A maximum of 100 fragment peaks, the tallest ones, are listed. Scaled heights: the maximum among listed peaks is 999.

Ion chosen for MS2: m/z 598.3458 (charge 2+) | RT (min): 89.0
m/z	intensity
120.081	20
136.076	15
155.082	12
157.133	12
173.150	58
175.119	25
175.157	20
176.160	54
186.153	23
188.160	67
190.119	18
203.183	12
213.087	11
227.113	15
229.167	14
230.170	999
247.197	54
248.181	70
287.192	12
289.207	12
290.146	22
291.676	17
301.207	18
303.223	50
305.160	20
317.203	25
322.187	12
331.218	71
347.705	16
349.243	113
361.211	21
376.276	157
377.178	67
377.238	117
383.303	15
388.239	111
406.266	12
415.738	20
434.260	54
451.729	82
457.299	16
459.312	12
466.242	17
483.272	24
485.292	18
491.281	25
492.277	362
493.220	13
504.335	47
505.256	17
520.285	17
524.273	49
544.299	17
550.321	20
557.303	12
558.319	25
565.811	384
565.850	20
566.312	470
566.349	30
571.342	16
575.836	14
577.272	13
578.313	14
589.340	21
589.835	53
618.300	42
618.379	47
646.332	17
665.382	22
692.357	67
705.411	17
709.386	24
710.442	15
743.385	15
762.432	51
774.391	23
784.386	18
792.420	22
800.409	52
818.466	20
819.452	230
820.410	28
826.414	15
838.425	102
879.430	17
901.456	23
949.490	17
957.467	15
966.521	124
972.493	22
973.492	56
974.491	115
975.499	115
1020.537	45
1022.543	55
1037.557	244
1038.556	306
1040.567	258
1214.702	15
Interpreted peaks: 230.17 (intact tag), 819.45 (y6), 376.28 (y1), 377.24 (b1), 349.24 (a1), 692.36 (b5), 434.26 (b2), 589.84 (prec-NH3^2), 762.43 (y5), 504.34 (y2), 618.38 (y3), 820.41 (b6), 491.28 (b3), 792.42 (a6), 589.34 (prec-H2O^2), 120.08 (imm F), 550.32 (a4), 705.41 (y4), 578.31 (b4), 406.27 (a2)
Leading candidate: (+229.16)-FGGSNQK(+229.16)
Assignment confidence: 0.99
Other possibilities: none
Modified residues: a TMT 6/10/11-plex tag on the N-terminus and a TMT 6/10/11-plex tag on K7
Formula: C47[13C]8H88N12[15N]2O15
Calculated monoisotopic mass: 1194.6763 Da
Mass error: +0.7 ppm
Explained intensity: 32%
Backbone bonds with an ion: 6 of 6
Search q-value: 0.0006
From protein: Methyl-CpG-binding domain protein 1 (MBD1, Q9UIS9)
Species: Homo sapiens
Residues whose order the peaks leave open: none

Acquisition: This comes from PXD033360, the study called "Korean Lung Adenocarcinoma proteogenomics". The biological material was derived from Homo sapiens. Experimental condition: material: lung tissue; clinical group: never-smoker lung adenocarcinoma without EGFR or ALK alteration; extract: tryptic peptides, high-pH reversed-phase fraction, global proteome; fraction: 10. Digestion was done with trypsin. For these measurements the instrument was Q Exactive and fragmentation was done by HCD.